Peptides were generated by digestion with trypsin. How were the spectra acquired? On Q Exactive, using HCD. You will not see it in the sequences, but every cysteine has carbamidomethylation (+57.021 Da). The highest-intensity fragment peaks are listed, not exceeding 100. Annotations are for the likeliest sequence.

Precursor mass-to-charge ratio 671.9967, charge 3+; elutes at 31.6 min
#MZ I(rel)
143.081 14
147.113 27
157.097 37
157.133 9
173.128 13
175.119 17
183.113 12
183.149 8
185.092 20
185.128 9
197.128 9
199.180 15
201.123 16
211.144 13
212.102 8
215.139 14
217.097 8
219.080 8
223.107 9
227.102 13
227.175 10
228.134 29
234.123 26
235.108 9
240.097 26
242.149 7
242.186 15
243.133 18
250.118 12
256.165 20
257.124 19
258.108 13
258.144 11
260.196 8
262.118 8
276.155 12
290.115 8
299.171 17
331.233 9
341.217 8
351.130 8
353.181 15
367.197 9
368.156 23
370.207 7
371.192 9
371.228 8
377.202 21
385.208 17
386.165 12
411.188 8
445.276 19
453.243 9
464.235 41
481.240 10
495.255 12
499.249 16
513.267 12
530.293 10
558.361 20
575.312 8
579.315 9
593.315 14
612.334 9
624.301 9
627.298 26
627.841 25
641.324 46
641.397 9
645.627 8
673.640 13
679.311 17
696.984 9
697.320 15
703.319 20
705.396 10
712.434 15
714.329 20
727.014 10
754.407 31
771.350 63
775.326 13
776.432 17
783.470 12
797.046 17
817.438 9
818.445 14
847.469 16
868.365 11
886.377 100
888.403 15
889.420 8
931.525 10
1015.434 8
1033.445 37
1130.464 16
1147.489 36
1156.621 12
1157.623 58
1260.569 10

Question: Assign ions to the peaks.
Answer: 147.11 = y1, 276.16 = y2, 377.20 = y3, 464.24 = y4, 627.30 = y5, 714.33 = y6, 771.35 = y7, 886.38 = y8, 1033.45 = y9, 1147.49 = y10, 1260.57 = y11, 143.08 = b2, 256.17 = b3, 385.21 = b4, 513.27 = b5, 641.32 = b6, 754.41 = b7, 258.14 = y2-H2O, 868.37 = y8-H2O, 1015.43 = y9-H2O, 1130.46 = y10-NH3, 367.20 = b4-H2O, 495.26 = b5-H2O, 624.30 = b6-NH3, 341.22 = internal-LLN, 353.18 = internal-IEQ-H2O, 368.16 = internal-EQQ-H2O, 370.21 = internal-QQL, 371.19 = internal-IEQ, 386.17 = internal-EQQ, 499.25 = internal-IEQQ

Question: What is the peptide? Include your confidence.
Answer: AAIEQQLLNFN(+0.98)GSYSTEK (firm)